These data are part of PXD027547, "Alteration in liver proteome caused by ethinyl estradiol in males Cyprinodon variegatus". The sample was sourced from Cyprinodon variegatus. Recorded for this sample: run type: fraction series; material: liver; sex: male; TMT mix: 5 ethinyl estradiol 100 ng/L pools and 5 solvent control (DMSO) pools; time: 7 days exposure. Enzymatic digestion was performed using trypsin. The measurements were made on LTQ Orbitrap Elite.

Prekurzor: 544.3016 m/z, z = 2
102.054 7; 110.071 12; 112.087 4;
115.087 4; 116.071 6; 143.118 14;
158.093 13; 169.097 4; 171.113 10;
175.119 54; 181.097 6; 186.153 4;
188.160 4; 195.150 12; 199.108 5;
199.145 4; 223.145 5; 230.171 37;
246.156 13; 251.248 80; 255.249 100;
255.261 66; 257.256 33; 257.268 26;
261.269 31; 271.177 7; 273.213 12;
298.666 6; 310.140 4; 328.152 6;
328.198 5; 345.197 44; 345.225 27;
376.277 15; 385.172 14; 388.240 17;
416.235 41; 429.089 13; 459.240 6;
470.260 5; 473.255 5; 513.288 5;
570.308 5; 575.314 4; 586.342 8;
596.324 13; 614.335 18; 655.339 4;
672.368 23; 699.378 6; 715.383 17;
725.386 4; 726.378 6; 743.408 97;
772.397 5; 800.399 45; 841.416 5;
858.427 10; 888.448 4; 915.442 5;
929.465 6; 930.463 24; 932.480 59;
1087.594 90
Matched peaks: 175.119 (y1 +R); 345.225 (y3 +GI); 575.314 (y5 +TE); 672.368 (y6 +P); 743.408 (y7 +A); 345.197 (b1 +[TMT6plex]-D); 416.235 (b2 +A); 513.288 (b3 +P); 614.335 (b4 +T); 800.399 (b6 +EG); 158.093 (y1-NH3); 271.177 (y2-NH3); 328.198 (y3-NH3); 655.339 (y6-NH3); 726.378 (y7-NH3); 596.324 (b4-H2O); 388.240 (a2); 586.342 (a4); 1087.594 (p); 310.140 (internal PTE-H2O); 328.152 (internal PTE); 385.172 (internal PTEG); 102.054 (E immonium); 112.087 (R-NH3 immonium); 230.171 (whole tag)
Candidate sequences:
- [TMT6plex]-DAPTEGIR (confidence 99%)
Mods: a TMT 6/10/11-plex tag on the N-terminus
Elemental formula: C43[13C]4H79N12[15N]O16
Theoretical neutral mass: 1086.5872 Da
Precursor mass error: +1.3 ppm
Matched intensity: 48%
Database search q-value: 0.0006